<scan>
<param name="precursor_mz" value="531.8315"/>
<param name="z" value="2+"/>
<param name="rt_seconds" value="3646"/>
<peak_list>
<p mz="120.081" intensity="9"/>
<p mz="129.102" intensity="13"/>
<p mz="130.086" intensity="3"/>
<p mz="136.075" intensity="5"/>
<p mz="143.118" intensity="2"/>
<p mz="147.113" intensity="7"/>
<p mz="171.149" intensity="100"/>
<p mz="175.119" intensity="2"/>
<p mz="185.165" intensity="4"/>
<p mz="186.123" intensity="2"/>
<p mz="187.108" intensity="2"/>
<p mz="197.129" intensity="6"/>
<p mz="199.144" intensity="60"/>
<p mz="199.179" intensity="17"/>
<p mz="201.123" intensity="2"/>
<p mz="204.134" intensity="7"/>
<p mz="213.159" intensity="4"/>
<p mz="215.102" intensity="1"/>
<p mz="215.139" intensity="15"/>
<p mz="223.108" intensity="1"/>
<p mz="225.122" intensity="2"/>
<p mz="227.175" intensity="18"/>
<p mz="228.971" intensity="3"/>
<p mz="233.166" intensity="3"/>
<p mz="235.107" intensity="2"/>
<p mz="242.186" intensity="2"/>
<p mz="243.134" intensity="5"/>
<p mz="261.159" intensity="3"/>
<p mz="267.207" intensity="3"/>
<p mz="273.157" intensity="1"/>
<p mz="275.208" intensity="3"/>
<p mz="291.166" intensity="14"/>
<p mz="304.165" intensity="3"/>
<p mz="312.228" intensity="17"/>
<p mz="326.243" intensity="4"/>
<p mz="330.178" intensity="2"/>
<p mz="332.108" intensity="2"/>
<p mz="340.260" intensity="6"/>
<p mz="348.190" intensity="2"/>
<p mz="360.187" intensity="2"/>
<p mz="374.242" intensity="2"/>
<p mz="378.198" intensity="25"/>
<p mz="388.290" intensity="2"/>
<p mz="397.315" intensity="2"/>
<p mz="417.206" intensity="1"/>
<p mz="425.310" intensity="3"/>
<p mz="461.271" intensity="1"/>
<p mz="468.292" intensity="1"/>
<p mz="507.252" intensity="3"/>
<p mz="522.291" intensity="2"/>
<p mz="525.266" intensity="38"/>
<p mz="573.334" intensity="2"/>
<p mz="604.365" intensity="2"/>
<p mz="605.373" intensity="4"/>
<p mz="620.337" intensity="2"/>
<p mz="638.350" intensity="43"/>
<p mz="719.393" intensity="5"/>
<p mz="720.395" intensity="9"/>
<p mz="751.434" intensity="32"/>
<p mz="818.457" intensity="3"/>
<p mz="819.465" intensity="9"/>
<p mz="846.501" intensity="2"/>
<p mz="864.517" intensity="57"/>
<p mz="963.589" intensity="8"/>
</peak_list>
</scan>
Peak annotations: 147.113 -> y1 +K, 204.134 -> y2 +G, 291.166 -> y3 +S, 378.198 -> y4 +S, 525.266 -> y5 +F, 638.350 -> y6 +I, 751.434 -> y7 +L, 864.517 -> y8 +L, 963.589 -> y9 +V, 199.144 -> b2 +VV, 312.228 -> b3 +L, 425.310 -> b4 +L, 129.102 -> y1-H2O, 130.086 -> y1-NH3, 186.123 -> y2-H2O, 187.108 -> y2-NH3, 273.157 -> y3-H2O, 360.187 -> y4-H2O, 507.252 -> y5-H2O, 620.337 -> y6-H2O, 846.501 -> y8-H2O, 171.149 -> a2, 397.315 -> a4, 185.165 -> internal VL-CO, 199.179 -> internal LL-CO, 213.159 -> internal VL, 227.175 -> internal LL, 233.166 -> internal IF-CO, 235.107 -> internal FS, 261.159 -> internal IF, 326.243 -> internal VLL, 340.260 -> internal LLI, 348.190 -> internal IFS, 374.242 -> internal LIF, 120.081 -> immonium F
Hits:
* VVLLIFSSGK [0.99]
Modifications: none
Mass error: -0.0 ppm
Bond coverage: 9 of 9
Residues the ladder does not order: none

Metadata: Recorded for this sample: organism: Metallosphaera javensis and Candidatus Micrarchaeota ARM-1; material: whole cells; treatment: co-culture with symbiont ARM-1. Protein cleavage by trypsin. MS2 spectra: HCD, acquired on Orbitrap Exploris 480.